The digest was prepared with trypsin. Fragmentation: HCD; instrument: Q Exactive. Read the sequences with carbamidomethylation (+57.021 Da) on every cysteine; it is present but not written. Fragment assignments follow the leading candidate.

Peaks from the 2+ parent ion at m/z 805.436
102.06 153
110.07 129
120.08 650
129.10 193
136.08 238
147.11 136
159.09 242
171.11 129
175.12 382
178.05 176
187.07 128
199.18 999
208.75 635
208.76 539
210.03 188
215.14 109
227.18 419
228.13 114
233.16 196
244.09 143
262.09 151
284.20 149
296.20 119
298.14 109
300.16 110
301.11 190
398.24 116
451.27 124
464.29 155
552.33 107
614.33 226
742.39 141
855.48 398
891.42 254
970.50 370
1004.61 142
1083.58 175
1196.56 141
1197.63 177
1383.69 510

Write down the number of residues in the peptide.
Residues: 13.

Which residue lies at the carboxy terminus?
Residue: arginine (R).

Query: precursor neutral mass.
1608.857 Da = 2 × (m/z − 1.00728).

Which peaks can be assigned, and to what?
{"y(1)+": 175.12, "y(3)+": 451.27, "y(4)+": 614.33, "y(5)+": 742.39, "y(6)+": 855.48, "y(7)+": 970.50, "y(8)+": 1083.58, "y(9)+": 1197.63, "y(11)+": 1383.69, "b(2)+": 227.18, "b(3)+": 284.20, "a(2)+": 199.18, "LG internal": 171.11, "GE internal": 187.07, "NL internal": 228.13, "EN internal": 244.09, "LGE internal": 300.16, "GEN internal": 301.11, "E immonium": 102.06, "Y immonium": 136.08}

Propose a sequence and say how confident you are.
1. ILGENLDLQYYLR (prob. 99%)

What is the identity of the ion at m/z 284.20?
Peak m/z 284.20 -> b(3)+: the first 3 residues (ILG), charge 1+.

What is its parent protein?
SH3 domain-containing protein (BOX15_Mlig018154g1, A0A267GU25), residues 1385 to 1397 (other genes whose proteins hold it: 3).

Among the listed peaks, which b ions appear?
b2 and b3.

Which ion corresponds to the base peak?
m/z 199.18, ion a(2)+, the first 2 residues (IL), charge 1+, minus CO.